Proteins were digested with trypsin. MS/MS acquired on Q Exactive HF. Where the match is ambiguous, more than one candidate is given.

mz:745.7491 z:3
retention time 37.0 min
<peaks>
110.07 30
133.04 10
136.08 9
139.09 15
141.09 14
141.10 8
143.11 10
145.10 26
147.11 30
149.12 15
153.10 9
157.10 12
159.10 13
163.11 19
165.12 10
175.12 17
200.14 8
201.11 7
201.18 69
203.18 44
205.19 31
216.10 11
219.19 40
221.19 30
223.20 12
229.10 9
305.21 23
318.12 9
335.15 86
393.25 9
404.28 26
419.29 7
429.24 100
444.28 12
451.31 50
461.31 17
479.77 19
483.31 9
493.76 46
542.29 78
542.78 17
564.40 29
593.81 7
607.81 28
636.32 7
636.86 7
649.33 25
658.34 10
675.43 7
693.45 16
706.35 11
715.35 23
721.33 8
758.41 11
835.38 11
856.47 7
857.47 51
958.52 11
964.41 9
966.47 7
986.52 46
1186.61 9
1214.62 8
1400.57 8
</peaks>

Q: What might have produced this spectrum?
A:
- [+304.2054]-RPSPDEPMTNLELK[+304.2054] - 99%

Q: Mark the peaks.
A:
429.24 → b5^2
451.31 → y1
461.31 → b1
493.76 → b6^2
542.29 → b7^2
564.40 → y2
607.81 → b8^2
649.33 → b9-H2O^2
658.34 → b9^2
675.43 → y3-H2O
693.45 → y3
706.35 → b10-H2O^2
715.35 → b10^2
857.47 → b5
958.52 → a6
986.52 → b6
1186.61 → a8
1214.62 → b8

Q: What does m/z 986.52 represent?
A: The m/z 986.52 peak is b6, meaning the first 6 residues (RPSPDE), charge 1+.